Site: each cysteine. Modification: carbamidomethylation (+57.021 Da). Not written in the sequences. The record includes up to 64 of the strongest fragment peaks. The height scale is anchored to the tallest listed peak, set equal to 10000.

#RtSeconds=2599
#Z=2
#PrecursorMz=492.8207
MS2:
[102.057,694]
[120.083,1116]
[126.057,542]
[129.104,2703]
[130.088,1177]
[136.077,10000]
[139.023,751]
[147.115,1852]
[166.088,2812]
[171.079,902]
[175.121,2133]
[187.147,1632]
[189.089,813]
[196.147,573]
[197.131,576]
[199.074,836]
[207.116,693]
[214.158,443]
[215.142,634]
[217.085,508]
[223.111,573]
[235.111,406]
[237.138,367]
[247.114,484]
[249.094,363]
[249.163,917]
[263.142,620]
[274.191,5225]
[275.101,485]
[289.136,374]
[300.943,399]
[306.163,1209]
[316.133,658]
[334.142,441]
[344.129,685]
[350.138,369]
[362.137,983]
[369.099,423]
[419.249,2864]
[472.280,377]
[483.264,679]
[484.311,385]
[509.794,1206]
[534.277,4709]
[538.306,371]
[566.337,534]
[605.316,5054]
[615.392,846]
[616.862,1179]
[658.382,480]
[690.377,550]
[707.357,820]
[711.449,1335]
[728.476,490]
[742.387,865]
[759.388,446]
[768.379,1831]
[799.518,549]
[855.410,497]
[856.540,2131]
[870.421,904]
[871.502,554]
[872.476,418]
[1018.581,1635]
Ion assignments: {"175.121": "y1+", "274.191": "y2+", "615.392": "y5+", "728.476": "y6+", "799.518": "y7+", "856.540": "y8+", "711.449": "b7+", "484.311": "prec-NH3++"}
Leading candidate: KGALLLDVR
How sure: secure, 99%
Modified residues: none
Chemical formula: C44H81N13O12
Calculated mass: 983.6128 Da
Precursor error: +14.3 ppm
Matched intensity: 17%
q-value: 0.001
Precursor neutral mass: 983.627 Da
Specificity: one end was not made by the enzyme
Order not fixed by the main ion series: L5-D7

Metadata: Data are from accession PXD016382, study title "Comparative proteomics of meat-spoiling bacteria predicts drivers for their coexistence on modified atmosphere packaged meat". Sample conditions: material: bacterial cells; medium: meat simulation medium; time: exponential growth phase. Protease used: trypsin. These are HCD spectra acquired on Q Exactive HF-X.